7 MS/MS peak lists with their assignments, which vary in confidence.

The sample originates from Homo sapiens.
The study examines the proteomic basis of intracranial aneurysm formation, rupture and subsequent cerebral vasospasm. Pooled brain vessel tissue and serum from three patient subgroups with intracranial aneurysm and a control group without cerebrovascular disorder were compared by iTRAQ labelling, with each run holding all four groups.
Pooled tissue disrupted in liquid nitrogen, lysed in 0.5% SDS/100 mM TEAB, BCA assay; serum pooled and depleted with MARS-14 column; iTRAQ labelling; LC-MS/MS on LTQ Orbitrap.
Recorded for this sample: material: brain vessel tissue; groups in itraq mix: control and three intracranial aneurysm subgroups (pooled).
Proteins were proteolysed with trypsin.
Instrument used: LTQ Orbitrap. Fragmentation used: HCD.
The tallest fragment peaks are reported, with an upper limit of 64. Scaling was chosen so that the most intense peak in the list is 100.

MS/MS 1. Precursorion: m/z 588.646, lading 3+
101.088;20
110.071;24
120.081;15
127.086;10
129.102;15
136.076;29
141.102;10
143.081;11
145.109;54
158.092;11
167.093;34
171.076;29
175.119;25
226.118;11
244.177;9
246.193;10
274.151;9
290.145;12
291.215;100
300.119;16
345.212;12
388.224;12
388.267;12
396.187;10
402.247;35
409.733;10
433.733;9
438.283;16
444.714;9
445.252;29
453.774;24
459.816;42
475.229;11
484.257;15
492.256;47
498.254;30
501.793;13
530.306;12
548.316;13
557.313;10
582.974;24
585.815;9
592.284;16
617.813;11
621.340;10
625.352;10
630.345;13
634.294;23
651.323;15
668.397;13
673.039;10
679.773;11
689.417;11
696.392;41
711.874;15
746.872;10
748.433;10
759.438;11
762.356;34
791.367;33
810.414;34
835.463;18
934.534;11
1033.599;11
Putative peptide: [iTRAQ4plex]-S[Dehydrated]QYEQLAEQNRK[iTRAQ4plex] (confidence 55%); alternatively [iTRAQ4plex]-SQYE[Dehydrated]QLAEQNRK[iTRAQ4plex] (confidence 30%)
Same sequence; the site is what is uncertain.
Taxon: Homo sapiens; Neutral mass: 1762.916 Da
Fragment annotation under the best match:
101.088;20 (none)
110.071;24 (none)
120.081;15 (none)
127.086;10 (none)
129.102;15 (none)
136.076;29 (immonium Y)
141.102;10 (none)
143.081;11 (none)
145.109;54 (cleaved tag)
158.092;11 (none)
167.093;34 (none)
171.076;29 (none)
175.119;25 (none)
226.118;11 (none)
244.177;9 (none)
246.193;10 (none)
274.151;9 (none)
290.145;12 (none)
291.215;100 (y1+)
300.119;16 (none)
345.212;12 (y4++)
388.224;12 (none)
388.267;12 (none)
396.187;10 (none)
402.247;35 (none)
409.733;10 (y5++)
433.733;9 (none)
438.283;16 (none)
444.714;9 (none)
445.252;29 (y6++)
453.774;24 (none)
459.816;42 (none)
475.229;11 (none)
484.257;15 (none)
492.256;47 (none)
498.254;30 (none)
501.793;13 (y7++)
530.306;12 (none)
548.316;13 (none)
557.313;10 (y8-NH3++)
582.974;24 (p-NH3+++)
585.815;9 (none)
592.284;16 (none)
617.813;11 (none)
621.340;10 (y9-H2O++)
625.352;10 (none)
630.345;13 (y9++)
634.294;23 (b4+)
651.323;15 (none)
668.397;13 (none)
673.039;10 (none)
679.773;11 (none)
689.417;11 (y4+)
696.392;41 (none)
711.874;15 (y10++)
746.872;10 (none)
748.433;10 (none)
759.438;11 (none)
762.356;34 (b5+)
791.367;33 (none)
810.414;34 (none)
835.463;18 (none)
934.534;11 (none)
1033.599;11 (none)

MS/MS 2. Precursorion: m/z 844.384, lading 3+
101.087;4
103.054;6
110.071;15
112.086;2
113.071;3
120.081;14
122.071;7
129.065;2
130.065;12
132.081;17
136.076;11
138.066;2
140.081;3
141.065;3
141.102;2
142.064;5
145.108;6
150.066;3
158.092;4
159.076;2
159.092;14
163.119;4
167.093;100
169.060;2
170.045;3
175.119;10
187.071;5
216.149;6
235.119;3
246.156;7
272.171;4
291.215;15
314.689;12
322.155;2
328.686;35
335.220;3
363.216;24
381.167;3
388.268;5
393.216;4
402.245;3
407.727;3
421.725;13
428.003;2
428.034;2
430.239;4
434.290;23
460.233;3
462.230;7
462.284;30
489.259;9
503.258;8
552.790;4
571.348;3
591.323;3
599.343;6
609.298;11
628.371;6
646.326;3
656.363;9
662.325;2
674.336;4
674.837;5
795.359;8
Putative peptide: [iTRAQ4plex]-AFVH[Carbamidomethyl]WYVGEGMEEGEFSEAR (confidence 75%); alternatively other (confidence 25%)
Neutral mass: 2530.130 Da
Fragment annotation:
101.087;4 (none)
103.054;6 (none)
110.071;15 (immonium H)
112.086;2 (immonium R-NH3)
113.071;3 (none)
120.081;14 (immonium F)
122.071;7 (none)
129.065;2 (none)
130.065;12 (none)
132.081;17 (none)
136.076;11 (immonium Y)
138.066;2 (none)
140.081;3 (none)
141.065;3 (none)
141.102;2 (none)
142.064;5 (none)
145.108;6 (cleaved tag)
150.066;3 (none)
158.092;4 (y1-NH3+)
159.076;2 (int GE-CO)
159.092;14 (immonium W)
163.119;4 (none)
167.093;100 (none)
169.060;2 (int GE-H2O)
170.045;3 (none)
175.119;10 (y1+)
187.071;5 (int GE)
216.149;6 (b1+)
235.119;3 (none)
246.156;7 (y2+)
272.171;4 (none)
291.215;15 (none)
314.689;12 (none)
322.155;2 (none)
328.686;35 (b4++)
335.220;3 (a2+)
363.216;24 (b2+)
381.167;3 (int H[Carbamidomethyl]W)
388.268;5 (none)
393.216;4 (none)
402.245;3 (none)
407.727;3 (none)
421.725;13 (b5++)
428.003;2 (none)
428.034;2 (none)
430.239;4 (none)
434.290;23 (a3+)
460.233;3 (none)
462.230;7 (y4+)
462.284;30 (b3+)
489.259;9 (none)
503.258;8 (b6++)
552.790;4 (b7++)
571.348;3 (none)
591.323;3 (none)
599.343;6 (none)
609.298;11 (y5+)
628.371;6 (a4+)
646.326;3 (none)
656.363;9 (b4+)
662.325;2 (none)
674.336;4 (b10++)
674.837;5 (b10++ iso1)
795.359;8 (y7+)

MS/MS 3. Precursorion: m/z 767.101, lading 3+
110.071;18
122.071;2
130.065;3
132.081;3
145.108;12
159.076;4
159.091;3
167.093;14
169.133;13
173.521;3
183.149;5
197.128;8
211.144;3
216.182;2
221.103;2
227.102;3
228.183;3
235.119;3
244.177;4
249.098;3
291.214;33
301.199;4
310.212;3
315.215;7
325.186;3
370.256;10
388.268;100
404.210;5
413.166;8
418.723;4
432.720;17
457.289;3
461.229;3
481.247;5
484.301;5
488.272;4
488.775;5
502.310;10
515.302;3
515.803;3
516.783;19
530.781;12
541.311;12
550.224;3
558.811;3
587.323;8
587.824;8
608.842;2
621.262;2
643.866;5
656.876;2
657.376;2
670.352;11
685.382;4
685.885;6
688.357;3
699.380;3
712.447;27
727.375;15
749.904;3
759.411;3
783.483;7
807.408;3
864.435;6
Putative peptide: [iTRAQ4plex]-VAPEEH[Carbamidomethyl]PVLLTEAPLNPK[iTRAQ4plex] (confidence 50%); alternatively [iTRAQ4plex]-VAPEE[Carbamidomethyl]HPVLLTEAPLNPK[iTRAQ4plex] (confidence 25%); alternatively other (confidence 25%)
Same sequence; the site is what is uncertain.
Neutral mass: 2298.281 Da
Fragment annotation under the best match:
110.071;18 (immonium H)
122.071;2 (none)
130.065;3 (none)
132.081;3 (none)
145.108;12 (cleaved tag)
159.076;4 (none)
159.091;3 (none)
167.093;14 (none)
169.133;13 (int PV-CO)
173.521;3 (none)
183.149;5 (int PL-CO)
197.128;8 (int PV)
211.144;3 (int PL)
216.182;2 (a1+)
221.103;2 (none)
227.102;3 (int PE)
228.183;3 (none)
235.119;3 (none)
244.177;4 (b1+)
249.098;3 (none)
291.214;33 (y1+)
301.199;4 (none)
310.212;3 (int PVL)
315.215;7 (b2+)
325.186;3 (int PLN)
370.256;10 (y2-H2O+)
388.268;100 (y2+)
404.210;5 (none)
413.166;8 (none)
418.723;4 (none)
432.720;17 (b6++)
457.289;3 (none)
461.229;3 (none)
481.247;5 (b7++)
484.301;5 (y3-H2O+)
488.272;4 (none)
488.775;5 (none)
502.310;10 (y3+)
515.302;3 (none)
515.803;3 (none)
516.783;19 (none)
530.781;12 (b8++)
541.311;12 (b4+)
550.224;3 (int PEEH[Carbamidomethyl])
558.811;3 (none)
587.323;8 (b9++)
587.824;8 (b9++ iso1)
608.842;2 (none)
621.262;2 (none)
643.866;5 (b10++)
656.876;2 (none)
657.376;2 (none)
670.352;11 (b5+)
685.382;4 (b11-H2O++)
685.885;6 (b11-H2O++ iso1)
688.357;3 (none)
699.380;3 (none)
712.447;27 (y5+)
727.375;15 (none)
749.904;3 (b12-H2O++)
759.411;3 (none)
783.483;7 (y6+)
807.408;3 (none)
864.435;6 (b6+)

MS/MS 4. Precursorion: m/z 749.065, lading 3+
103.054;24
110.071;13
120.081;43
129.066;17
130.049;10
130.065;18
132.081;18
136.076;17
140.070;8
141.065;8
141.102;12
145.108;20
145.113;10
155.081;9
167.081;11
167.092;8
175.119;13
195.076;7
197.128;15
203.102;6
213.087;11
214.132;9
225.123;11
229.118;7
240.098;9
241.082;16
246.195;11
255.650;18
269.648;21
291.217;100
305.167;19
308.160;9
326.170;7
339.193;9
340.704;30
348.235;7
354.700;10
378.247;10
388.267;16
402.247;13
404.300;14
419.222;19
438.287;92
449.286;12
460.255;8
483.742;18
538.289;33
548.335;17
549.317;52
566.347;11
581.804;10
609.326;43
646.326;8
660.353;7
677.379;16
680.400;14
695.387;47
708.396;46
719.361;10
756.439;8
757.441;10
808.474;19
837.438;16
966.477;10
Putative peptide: [iTRAQ4plex]-H[Carbamidomethyl]AQAVEELTEQLEQFK[iTRAQ4plex] (confidence 75%); alternatively other (confidence 25%)
Neutral mass: 2244.173 Da
Fragment annotation:
103.054;24 (none)
110.071;13 (immonium H)
120.081;43 (immonium F)
129.066;17 (none)
130.049;10 (none)
130.065;18 (none)
132.081;18 (none)
136.076;17 (none)
140.070;8 (none)
141.065;8 (none)
141.102;12 (none)
145.108;20 (none)
145.113;10 (none)
155.081;9 (none)
167.081;11 (none)
167.092;8 (none)
175.119;13 (none)
195.076;7 (none)
197.128;15 (none)
203.102;6 (none)
213.087;11 (none)
214.132;9 (none)
225.123;11 (none)
229.118;7 (int VE)
240.098;9 (none)
241.082;16 (none)
246.195;11 (none)
255.650;18 (none)
269.648;21 (b3++)
291.217;100 (y1+)
305.167;19 (b4++)
308.160;9 (none)
326.170;7 (none)
339.193;9 (b1+)
340.704;30 (none)
348.235;7 (none)
354.700;10 (b5++)
378.247;10 (none)
388.267;16 (none)
402.247;13 (none)
404.300;14 (none)
419.222;19 (b6++)
438.287;92 (y2+)
449.286;12 (none)
460.255;8 (y6-NH3++)
483.742;18 (b7++)
538.289;33 (b3+)
548.335;17 (y3-H2O+)
549.317;52 (y3-NH3+)
566.347;11 (y3+)
581.804;10 (b9-H2O++)
609.326;43 (b4+)
646.326;8 (b10-H2O++)
660.353;7 (none)
677.379;16 (y4-H2O+)
680.400;14 (a5+)
695.387;47 (y4+)
708.396;46 (b5+)
719.361;10 (b11++)
756.439;8 (none)
757.441;10 (none)
808.474;19 (y5+)
837.438;16 (b6+)
966.477;10 (b7+)

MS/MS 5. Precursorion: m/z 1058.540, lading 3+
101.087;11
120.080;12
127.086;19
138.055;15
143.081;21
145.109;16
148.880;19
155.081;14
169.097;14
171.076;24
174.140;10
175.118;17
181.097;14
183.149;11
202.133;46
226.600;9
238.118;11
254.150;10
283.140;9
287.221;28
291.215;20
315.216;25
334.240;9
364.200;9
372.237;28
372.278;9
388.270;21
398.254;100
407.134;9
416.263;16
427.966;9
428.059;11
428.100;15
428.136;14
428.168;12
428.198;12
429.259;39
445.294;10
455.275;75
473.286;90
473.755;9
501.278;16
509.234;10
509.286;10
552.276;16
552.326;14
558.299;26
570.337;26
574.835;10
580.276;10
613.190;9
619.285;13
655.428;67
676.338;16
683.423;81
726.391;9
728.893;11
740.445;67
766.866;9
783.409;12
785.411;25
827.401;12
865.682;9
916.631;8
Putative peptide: [iTRAQ4plex]-GLTGPIGP[Oxidation]P[Oxidation]GPAGAP[Oxidation]GDK[iTRAQ4plex]GESGPSGPAGPTGAR (confidence 20%); alternatively [iTRAQ4plex]-GLTGPIGPP[Oxidation]GP[Oxidation]AGAP[Oxidation]GDK[iTRAQ4plex]GESGPSGPAGPTGAR (confidence 20%); alternatively other (confidence 60%)
Same sequence; the site is what is uncertain.
Neutral mass: 3172.598 Da
Fragment annotation under the best match:
101.087;11 (none)
120.080;12 (none)
127.086;19 (int GP-CO)
138.055;15 (none)
143.081;21 (int GP[Oxidation]-CO)
145.109;16 (cleaved tag)
148.880;19 (none)
155.081;14 (int GP)
169.097;14 (int PA)
171.076;24 (int GP[Oxidation])
174.140;10 (none)
175.118;17 (y1+)
181.097;14 (none)
183.149;11 (none)
202.133;46 (b1+)
226.600;9 (none)
238.118;11 (none)
254.150;10 (none)
283.140;9 (int GPAG)
287.221;28 (a2+)
291.215;20 (none)
315.216;25 (b2+)
334.240;9 (none)
364.200;9 (none)
372.237;28 (none)
372.278;9 (none)
388.270;21 (a3+)
398.254;100 (b3-H2O+)
407.134;9 (none)
416.263;16 (b3+)
427.966;9 (none)
428.059;11 (none)
428.100;15 (none)
428.136;14 (none)
428.168;12 (none)
428.198;12 (none)
429.259;39 (none)
445.294;10 (a4+)
455.275;75 (b4-H2O+)
473.286;90 (b4+)
473.755;9 (none)
501.278;16 (y5+)
509.234;10 (int P[Oxidation]P[Oxidation]GPAG)
509.286;10 (none)
552.276;16 (none)
552.326;14 (b5-H2O+)
558.299;26 (y6+)
570.337;26 (b5+)
574.835;10 (none)
580.276;10 (none)
613.190;9 (none)
619.285;13 (none)
655.428;67 (a6+)
676.338;16 (none)
683.423;81 (b6+)
726.391;9 (y8+)
728.893;11 (none)
740.445;67 (b7+)
766.866;9 (none)
783.409;12 (y9+)
785.411;25 (y16++)
827.401;12 (none)
865.682;9 (none)
916.631;8 (none)

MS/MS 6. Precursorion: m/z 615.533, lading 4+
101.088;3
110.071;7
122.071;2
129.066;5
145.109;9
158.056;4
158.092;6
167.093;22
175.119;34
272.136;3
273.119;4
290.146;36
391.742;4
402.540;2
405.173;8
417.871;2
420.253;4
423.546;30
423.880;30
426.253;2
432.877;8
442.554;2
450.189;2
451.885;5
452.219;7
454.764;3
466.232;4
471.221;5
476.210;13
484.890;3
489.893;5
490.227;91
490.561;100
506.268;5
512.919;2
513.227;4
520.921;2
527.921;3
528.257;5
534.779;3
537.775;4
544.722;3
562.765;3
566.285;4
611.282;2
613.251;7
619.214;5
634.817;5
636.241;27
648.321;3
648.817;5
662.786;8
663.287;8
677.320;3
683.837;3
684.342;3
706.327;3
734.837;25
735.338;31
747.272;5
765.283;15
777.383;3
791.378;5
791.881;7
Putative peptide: [iTRAQ4plex]-VHK[iTRAQ4plex]EC[Carbamidomethyl]C[Carbamidomethyl]H[Carbamidomethyl]GDLLEC[Carbamidomethyl]ADDR (confidence 30%); alternatively [iTRAQ4plex]-VH[Carbamidomethyl]K[iTRAQ4plex]EC[Carbamidomethyl]C[Carbamidomethyl]HGDLLEC[Carbamidomethyl]ADDR (confidence 30%); alternatively [iTRAQ4plex]-VHK[iTRAQ4plex]E[Carbamidomethyl]C[Carbamidomethyl]C[Carbamidomethyl]HGDLLEC[Carbamidomethyl]ADDR (confidence 10%); alternatively other (confidence 30%)
Same sequence; the site is what is uncertain.
Neutral mass: 2458.103 Da
Fragment annotation under the best match:
101.088;3 (none)
110.071;7 (immonium H)
122.071;2 (none)
129.066;5 (none)
145.109;9 (cleaved tag)
158.056;4 (none)
158.092;6 (y1-NH3+)
167.093;22 (none)
175.119;34 (y1+)
272.136;3 (y2-H2O+)
273.119;4 (y2-NH3+)
290.146;36 (y2+)
391.742;4 (b4++)
402.540;2 (none)
405.173;8 (y3+)
417.871;2 (none)
420.253;4 (none)
423.546;30 (none)
423.880;30 (none)
426.253;2 (none)
432.877;8 (b7+++)
442.554;2 (none)
450.189;2 (none)
451.885;5 (b8+++)
452.219;7 (b8+++ iso1)
454.764;3 (none)
466.232;4 (none)
471.221;5 (none)
476.210;13 (y4+)
484.890;3 (none)
489.893;5 (none)
490.227;91 (b9+++)
490.561;100 (b9+++ iso1)
506.268;5 (none)
512.919;2 (none)
513.227;4 (none)
520.921;2 (none)
527.921;3 (b10+++)
528.257;5 (b10+++ iso1)
534.779;3 (none)
537.775;4 (none)
544.722;3 (none)
562.765;3 (none)
566.285;4 (none)
611.282;2 (p-NH3++++)
613.251;7 (none)
619.214;5 (y5-NH3+)
634.817;5 (none)
636.241;27 (y5+)
648.321;3 (none)
648.817;5 (b7++)
662.786;8 (none)
663.287;8 (none)
677.320;3 (b8++)
683.837;3 (none)
684.342;3 (none)
706.327;3 (none)
734.837;25 (b9++)
735.338;31 (b9++ iso1)
747.272;5 (y6-H2O+)
765.283;15 (y6+)
777.383;3 (none)
791.378;5 (b10++)
791.881;7 (b10++ iso1)

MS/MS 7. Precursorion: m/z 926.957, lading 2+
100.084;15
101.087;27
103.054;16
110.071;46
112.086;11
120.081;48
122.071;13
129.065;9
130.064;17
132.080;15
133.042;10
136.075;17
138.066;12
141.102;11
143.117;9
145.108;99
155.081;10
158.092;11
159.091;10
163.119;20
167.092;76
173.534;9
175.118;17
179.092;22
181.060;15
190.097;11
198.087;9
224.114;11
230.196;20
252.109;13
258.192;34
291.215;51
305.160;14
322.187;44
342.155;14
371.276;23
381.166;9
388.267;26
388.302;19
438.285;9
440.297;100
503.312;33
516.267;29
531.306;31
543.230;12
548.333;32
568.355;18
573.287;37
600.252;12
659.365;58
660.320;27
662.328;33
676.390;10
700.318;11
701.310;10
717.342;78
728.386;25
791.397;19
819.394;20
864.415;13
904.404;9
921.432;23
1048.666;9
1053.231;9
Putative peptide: [iTRAQ4plex]-LLC[Carbamidomethyl]QC[Carbamidomethyl]LGFGSGH[Carbamidomethyl]FR (confidence 90%)
PTMs: an iTRAQ 4-plex tag on the N-terminus, carbamidomethylation on C3, carbamidomethylation on C5 and carbamidomethylation on H12; Elemental formula: C78[13C]3H125N24[15N]O21S2; Taxon: Homo sapiens; Neutral mass: 1851.899 Da
Fragment annotation:
100.084;15 (none)
101.087;27 (none)
103.054;16 (none)
110.071;46 (immonium H)
112.086;11 (immonium R-NH3)
120.081;48 (immonium F)
122.071;13 (none)
129.065;9 (none)
130.064;17 (none)
132.080;15 (none)
133.042;10 (immonium C(cam))
136.075;17 (none)
138.066;12 (none)
141.102;11 (none)
143.117;9 (none)
145.108;99 (cleaved tag)
155.081;10 (none)
158.092;11 (y1-NH3+)
159.091;10 (none)
163.119;20 (none)
167.092;76 (none)
173.534;9 (none)
175.118;17 (y1+)
179.092;22 (none)
181.060;15 (none)
190.097;11 (none)
198.087;9 (none)
224.114;11 (int GH[Carbamidomethyl]-CO)
230.196;20 (a1+)
252.109;13 (int GH[Carbamidomethyl])
258.192;34 (b1+)
291.215;51 (none)
305.160;14 (y2-NH3+)
322.187;44 (y2+)
342.155;14 (int H[Carbamidomethyl]F)
371.276;23 (b2+)
381.166;9 (none)
388.267;26 (none)
388.302;19 (none)
438.285;9 (none)
440.297;100 (none)
503.312;33 (a3+)
516.267;29 (y3+)
531.306;31 (b3+)
543.230;12 (none)
548.333;32 (none)
568.355;18 (none)
573.287;37 (y4+)
600.252;12 (none)
659.365;58 (b4+)
660.320;27 (y5+)
662.328;33 (none)
676.390;10 (none)
700.318;11 (y6-NH3+)
701.310;10 (none)
717.342;78 (y6+)
728.386;25 (none)
791.397;19 (a5+)
819.394;20 (b5+)
864.415;13 (y7+)
904.404;9 (y8-NH3+)
921.432;23 (y8+)
1048.666;9 (none)
1053.231;9 (none)